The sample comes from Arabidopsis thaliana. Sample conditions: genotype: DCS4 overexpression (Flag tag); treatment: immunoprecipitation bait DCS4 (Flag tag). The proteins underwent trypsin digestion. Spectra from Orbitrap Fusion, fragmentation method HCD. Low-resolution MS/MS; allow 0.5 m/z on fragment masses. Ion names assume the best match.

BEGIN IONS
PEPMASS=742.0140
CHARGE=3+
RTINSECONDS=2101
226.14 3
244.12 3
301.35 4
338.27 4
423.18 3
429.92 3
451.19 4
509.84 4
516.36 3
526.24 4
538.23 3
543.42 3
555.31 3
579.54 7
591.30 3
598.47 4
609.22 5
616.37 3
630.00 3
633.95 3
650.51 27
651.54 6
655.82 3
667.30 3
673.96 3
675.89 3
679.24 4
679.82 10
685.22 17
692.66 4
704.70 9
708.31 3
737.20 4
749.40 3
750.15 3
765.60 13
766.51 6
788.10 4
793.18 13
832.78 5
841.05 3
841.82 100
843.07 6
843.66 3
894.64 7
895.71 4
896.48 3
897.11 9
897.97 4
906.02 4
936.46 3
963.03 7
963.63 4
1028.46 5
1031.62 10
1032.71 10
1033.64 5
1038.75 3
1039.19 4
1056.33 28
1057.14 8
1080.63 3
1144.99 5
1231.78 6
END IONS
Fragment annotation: y5 579.54, y6 650.51, y7 765.60, y8 894.64, y9 1031.62, y11 1231.78, y12++ 685.22, y14++ 793.18, y15++ 841.82, y16++ 906.02, y19++ 1056.33, y19+++ 704.70, b5 543.42, b10 1080.63, b14++ 788.10, y16-H2O++ 897.11, y6 isotope 651.54, y7 isotope 766.51, y8 isotope 895.71
Peptide: IGENEPSEHSIHEN(deam)AYGLAR, 98%
PTMs: deamidation on N14
Intensity explained: 60%
Bonds covered: 12 of 19
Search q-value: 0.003
Neutral mass: 2223.020 Da
Order not shown by the fragments: G2-N4, S7-E8, Y16-R20